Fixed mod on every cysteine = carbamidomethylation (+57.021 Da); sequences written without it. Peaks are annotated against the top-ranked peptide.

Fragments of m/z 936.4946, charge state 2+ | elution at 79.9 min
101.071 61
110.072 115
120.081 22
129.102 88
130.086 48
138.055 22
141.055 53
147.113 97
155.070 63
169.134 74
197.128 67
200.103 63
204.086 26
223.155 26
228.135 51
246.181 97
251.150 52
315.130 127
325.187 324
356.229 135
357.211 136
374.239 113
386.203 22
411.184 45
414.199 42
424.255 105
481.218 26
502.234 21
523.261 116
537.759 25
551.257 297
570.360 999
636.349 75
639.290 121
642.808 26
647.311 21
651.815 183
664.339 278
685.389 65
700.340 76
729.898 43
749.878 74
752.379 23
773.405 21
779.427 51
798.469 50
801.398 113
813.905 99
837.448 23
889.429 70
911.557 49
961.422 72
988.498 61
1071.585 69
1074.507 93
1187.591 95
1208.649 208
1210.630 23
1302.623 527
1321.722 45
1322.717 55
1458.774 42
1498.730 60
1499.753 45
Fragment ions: 147.113: y1, 246.181: y2, 374.239: y3, 570.360: y5, 685.389: y6, 798.469: y7, 911.557: y8, 1071.585: y9, 1208.649: y10, 1321.722: y11, 1458.774: y12, 729.898: y12++, 779.427: y13++, 200.103: b2, 315.130: b3, 414.199: b4, 551.257: b5, 664.339: b6, 801.398: b7, 961.422: b8, 481.218: b8++, 1074.507: b9, 537.759: b9++, 1187.591: b10, 1302.623: b11, 651.815: b11++, 700.340: b12++, 1498.730: b13, 749.878: b13++, 813.905: b14++, 129.102: y1-H2O, 130.086: y1-NH3, 356.229: y3-H2O, 357.211: y3-NH3, 647.311: b6-NH3, 642.808: b11-H2O++, 386.203: a4, 523.261: a5, 636.349: a6, 773.405: a7, 169.134: internal PV-CO, 197.128: internal PV, 223.155: internal HI-CO, 228.135: internal VQ, 251.150: internal HI, 325.187: internal PVQ, 411.184: internal IHC, 424.255: internal PVQV, 502.234: internal CILD, 101.071: immonium Q, 110.072: immonium H, 1322.717: y11 M+1
First choice: AQDVHIHCILDPVQVK
Confidence: 99%
Mods: only the fixed ones; Molecular formula: C82H134N24O24S; Mass error: +1.2 ppm; Share of listed intensity explained: 91%; Bonds covered: 14 of 15; Protein's organism: Homo sapiens; Precursor neutral mass: 1870.975 Da; Order taken from the database: A1-Q2

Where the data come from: Organism of origin: Homo sapiens. Sample conditions: material: ejaculated spermatozoa. Proteins were proteolysed with trypsin. Fragmentation mode: HCD.